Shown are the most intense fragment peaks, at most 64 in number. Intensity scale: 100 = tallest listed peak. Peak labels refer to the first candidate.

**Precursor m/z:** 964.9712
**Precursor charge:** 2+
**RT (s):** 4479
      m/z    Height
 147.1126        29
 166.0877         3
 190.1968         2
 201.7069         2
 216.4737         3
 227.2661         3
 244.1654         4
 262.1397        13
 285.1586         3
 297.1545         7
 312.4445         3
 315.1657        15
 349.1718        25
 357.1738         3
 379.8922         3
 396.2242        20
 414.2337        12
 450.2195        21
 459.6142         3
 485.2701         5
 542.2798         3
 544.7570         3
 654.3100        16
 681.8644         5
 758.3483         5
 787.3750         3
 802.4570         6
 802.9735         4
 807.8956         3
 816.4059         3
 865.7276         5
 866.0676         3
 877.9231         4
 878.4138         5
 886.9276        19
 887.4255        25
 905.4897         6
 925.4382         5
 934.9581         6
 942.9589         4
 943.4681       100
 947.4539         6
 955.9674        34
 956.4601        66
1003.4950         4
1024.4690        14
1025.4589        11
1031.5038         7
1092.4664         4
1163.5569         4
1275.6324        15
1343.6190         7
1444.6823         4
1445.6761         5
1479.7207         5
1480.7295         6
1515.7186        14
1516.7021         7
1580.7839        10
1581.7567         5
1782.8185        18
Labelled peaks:
147.1126	y1 +K
262.1397	y2 +D
349.1718	y3 +S
450.2195	y4 +T
654.3100	y6 +GF
1024.4690	y10
1343.6190	y12 +YR
1444.6823	y13 +T
1515.7186	y14 +A
758.3483	y14^2
807.8956	y15^2 +V
886.9276	y17^2 +GT
315.1657	b3 +(carb)-LGT
414.2337	b4 +V
485.2701	b5 +A
905.4897	b8 +TYR
1275.6324	b12
1479.7207	b14 +GF
1580.7839	b15 +T
1782.8185	b17 +SD
877.9231	y17-H2O^2
878.4138	y17-NH3^2
297.1545	b3-H2O
396.2242	b4-H2O
955.9674	precursor-H2O^2
956.4601	precursor-NH3^2
887.4255	y17^2 iso1
1445.6761	y13 iso1
1480.7295	b14 iso1
Candidates, best first:
1) (carb)-LGTVATYRGPSEGFTSDK	0.99
Modified residues: carbamylation on the N-terminus
Formula: C83H129N23O30
Calculated mass: 1927.9276 Da
Precursor mass error: +0.1 ppm
Backbone bonds with an ion: 11 of 17
From protein: Zinc finger protein 106 (ZNF106, Q9H2Y7)
Residues: 288-305
Species: Homo sapiens
Order taken from the database: G2-T3, Y7-R8, G9-E12, G13-F14

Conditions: Material from Homo sapiens was analysed. Conditions of this sample: strain: U2OS; treatment: hydroxyurea; time: 2 h; extract: His10-SUMO-2 conjugate purification (denaturing). Proteins were proteolysed with trypsin. Fragmentation used: HCD.